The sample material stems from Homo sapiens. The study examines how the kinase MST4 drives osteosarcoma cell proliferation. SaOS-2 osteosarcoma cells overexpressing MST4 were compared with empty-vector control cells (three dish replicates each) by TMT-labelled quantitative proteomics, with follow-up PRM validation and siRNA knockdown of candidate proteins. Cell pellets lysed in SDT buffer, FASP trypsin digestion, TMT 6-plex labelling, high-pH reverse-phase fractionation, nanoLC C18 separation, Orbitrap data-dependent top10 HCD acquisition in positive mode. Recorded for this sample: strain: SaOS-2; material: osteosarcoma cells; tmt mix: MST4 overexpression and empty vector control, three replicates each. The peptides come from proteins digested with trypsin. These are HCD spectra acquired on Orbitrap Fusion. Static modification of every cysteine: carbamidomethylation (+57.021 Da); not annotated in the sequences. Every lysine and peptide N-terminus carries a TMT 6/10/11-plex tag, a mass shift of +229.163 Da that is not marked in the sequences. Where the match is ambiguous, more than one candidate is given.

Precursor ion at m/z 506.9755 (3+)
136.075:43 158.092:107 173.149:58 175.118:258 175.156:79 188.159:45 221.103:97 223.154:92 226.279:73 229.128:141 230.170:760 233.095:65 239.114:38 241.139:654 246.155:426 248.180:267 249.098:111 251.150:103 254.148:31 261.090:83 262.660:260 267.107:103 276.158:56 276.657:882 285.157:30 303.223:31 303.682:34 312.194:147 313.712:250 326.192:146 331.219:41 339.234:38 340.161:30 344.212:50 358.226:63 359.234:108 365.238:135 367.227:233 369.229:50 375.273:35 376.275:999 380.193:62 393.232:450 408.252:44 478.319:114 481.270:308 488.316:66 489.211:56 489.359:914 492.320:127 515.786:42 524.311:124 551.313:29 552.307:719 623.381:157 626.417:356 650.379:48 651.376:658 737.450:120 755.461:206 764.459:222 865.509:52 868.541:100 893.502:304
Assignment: HNAVIEHLK
Posterior probability: 99%
Other contenders: nothing close
Elemental formula: C63[13C]8H117N17[15N]2O17
Precursor error: -2.4 ppm
Share of listed intensity explained: 70%
Cleavages seen: 8 of 8
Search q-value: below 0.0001
From protein: Nucleosome-remodeling factor subunit BPTF (BPTF, Q12830)
Neutral mass: 1517.905 Da
Stretches of unproven order: none
Peaks accounted for: 376.275 y(1) | 489.359 y(2) | 626.417 y(3) | 313.712 y(3)++ | 755.461 y(4) | 868.541 y(5) | 367.227 b(1) | 481.270 b(2) | 241.139 b(2)++ | 552.307 b(3) | 276.657 b(3)++ | 651.376 b(4) | 326.192 b(4)++ | 764.459 b(5) | 893.502 b(6) | 515.786 b(7)++ | 737.450 y(4)-H2O | 369.229 y(4)-H2O++ | 339.234 a(1) | 524.311 a(3) | 623.381 a(4) | 865.509 a(6) | 223.154 int HL-CO | 239.114 int EH-CO | 249.098 int EH-H2O | 251.150 int HL | 267.107 int EH | 285.157 int NAV | 380.193 int IEH | 230.170 cleaved tag